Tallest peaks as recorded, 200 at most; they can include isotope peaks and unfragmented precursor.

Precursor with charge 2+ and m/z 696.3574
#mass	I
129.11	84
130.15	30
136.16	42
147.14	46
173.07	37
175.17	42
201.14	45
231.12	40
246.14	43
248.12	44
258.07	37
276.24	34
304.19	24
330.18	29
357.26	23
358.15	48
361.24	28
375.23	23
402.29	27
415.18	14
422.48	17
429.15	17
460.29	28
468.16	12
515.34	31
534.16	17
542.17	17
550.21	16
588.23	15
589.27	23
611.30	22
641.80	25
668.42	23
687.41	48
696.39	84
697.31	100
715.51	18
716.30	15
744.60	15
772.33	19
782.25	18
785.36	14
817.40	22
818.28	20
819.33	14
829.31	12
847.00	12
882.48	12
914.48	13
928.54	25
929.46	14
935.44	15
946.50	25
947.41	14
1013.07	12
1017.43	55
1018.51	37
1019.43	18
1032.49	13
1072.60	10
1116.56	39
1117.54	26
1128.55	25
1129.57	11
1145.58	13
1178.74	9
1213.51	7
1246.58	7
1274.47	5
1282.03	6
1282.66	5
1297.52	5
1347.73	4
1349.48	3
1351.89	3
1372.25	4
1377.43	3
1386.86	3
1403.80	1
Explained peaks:
  147.14 y1+
  246.14 y2+
  361.24 y3+
  460.29 y4+
  589.27 y5+
  817.40 y7+
  946.50 y8+
  1017.43 y9+
  1116.56 y10+
  276.24 b2+
  375.23 b3+
  129.11 y1-H2O+
  928.54 y8-H2O+
  258.07 b2-H2O+
  357.26 b3-H2O+
  358.15 b3-NH3+
  429.15 b4-NH3+
  785.36 b7-H2O+
  914.48 b8-H2O+
  1128.55 b10-H2O+
  248.12 a2+
  687.41 prec-H2O++
  947.41 y8+ M+1
  1018.51 y9+ M+1
  1117.54 y10+ M+1
Sequence: QFVAEDLEVDVK (99%)
Modified residues: none | Elemental formula: C62H98N14O22 | Matched intensity: 44% | Bond coverage: 9 of 11 | Neutral mass: 1390.700 Da | Residues whose order the peaks leave open: Q1-F2, D6-L7

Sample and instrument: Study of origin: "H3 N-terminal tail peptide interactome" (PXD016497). The sample derives from Xenopus laevis. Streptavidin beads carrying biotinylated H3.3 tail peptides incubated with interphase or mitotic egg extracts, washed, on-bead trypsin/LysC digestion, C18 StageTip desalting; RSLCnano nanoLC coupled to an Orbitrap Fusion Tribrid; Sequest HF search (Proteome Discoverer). Sample details: material: egg extract; extract: biotinylated H3.3 N-terminal tail peptide pull-down, streptavidin beads. Digest: trypsin. Peptide fragmentation: HCD. Fragments were measured at unit resolution, so match them within 0.5 m/z.